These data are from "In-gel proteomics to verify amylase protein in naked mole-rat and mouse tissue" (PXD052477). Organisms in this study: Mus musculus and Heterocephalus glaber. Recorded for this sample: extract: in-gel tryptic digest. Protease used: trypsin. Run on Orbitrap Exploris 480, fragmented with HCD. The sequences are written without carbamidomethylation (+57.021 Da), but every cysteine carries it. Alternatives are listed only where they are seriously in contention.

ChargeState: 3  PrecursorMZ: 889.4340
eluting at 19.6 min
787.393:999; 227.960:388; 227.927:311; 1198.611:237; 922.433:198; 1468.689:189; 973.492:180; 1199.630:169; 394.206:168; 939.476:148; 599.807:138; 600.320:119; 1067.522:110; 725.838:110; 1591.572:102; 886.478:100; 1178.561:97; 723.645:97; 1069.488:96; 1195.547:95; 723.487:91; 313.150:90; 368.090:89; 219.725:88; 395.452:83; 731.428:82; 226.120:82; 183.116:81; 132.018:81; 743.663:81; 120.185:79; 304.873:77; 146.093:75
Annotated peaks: 787.393 = y7; 1198.611 = y11; 922.433 = b9-NH3; 1468.689 = b14; 973.492 = y9; 394.206 = y7(2+); 939.476 = b9; 599.807 = y11(2+); 1067.522 = b10; 725.838 = b14-H2O(2+); 886.478 = y8; 1178.561 = b11-NH3; 313.150 = int SPQ; 226.120 = int PQ
Matches:
- QQGPARDSVQQEGSPQSVPSQQAEK: 90%
PTMs: none
Error: +4.1 ppm
Matched intensity: 56%
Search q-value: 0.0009
Measured neutral mass: 2665.280 Da